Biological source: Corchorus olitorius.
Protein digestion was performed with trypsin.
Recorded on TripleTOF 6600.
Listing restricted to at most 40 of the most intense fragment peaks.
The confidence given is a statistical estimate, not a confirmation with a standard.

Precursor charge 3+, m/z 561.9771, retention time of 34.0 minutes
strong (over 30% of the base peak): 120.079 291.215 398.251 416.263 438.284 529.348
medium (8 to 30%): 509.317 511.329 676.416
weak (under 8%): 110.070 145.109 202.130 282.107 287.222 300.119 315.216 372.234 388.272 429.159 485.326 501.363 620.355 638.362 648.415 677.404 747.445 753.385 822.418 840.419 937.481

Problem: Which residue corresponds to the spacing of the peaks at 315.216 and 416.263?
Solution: A difference of 101.047 is observed; it matches threonine (T), residue mass 101.048.

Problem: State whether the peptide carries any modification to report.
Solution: Yes, specifically an iTRAQ 4-plex tag on the N-terminus and an iTRAQ 4-plex tag on K13.

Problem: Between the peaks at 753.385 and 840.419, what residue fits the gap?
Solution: Difference 87.034, in line with serine (S) (residue mass 87.032).

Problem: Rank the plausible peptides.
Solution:
#1 (itraq4)-GLTIFAPSDEAFK(itraq4) (very strong)

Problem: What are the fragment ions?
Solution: b3 at 416.263; b3-H2O at 398.251; y2 at 438.284; imm. F at 120.079; b4 at 529.348; y1 at 291.215; y3 at 509.317; b5 at 676.416; y6 at 840.419; y4 at 638.362; b2 at 315.216; b6 at 747.445; whole tag at 145.109; int(PSD) at 300.119; y7 at 937.481; y5 at 753.385; a3 at 388.272; a2 at 287.222; y4-H2O at 620.355; int(PSD-H2O) at 282.107; y6-H2O at 822.418; b1 at 202.130; int(PSDE) at 429.159

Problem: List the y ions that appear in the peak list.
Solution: y1, y2, y3, y4, y5, y6 and y7.

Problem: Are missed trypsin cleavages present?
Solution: None were missed.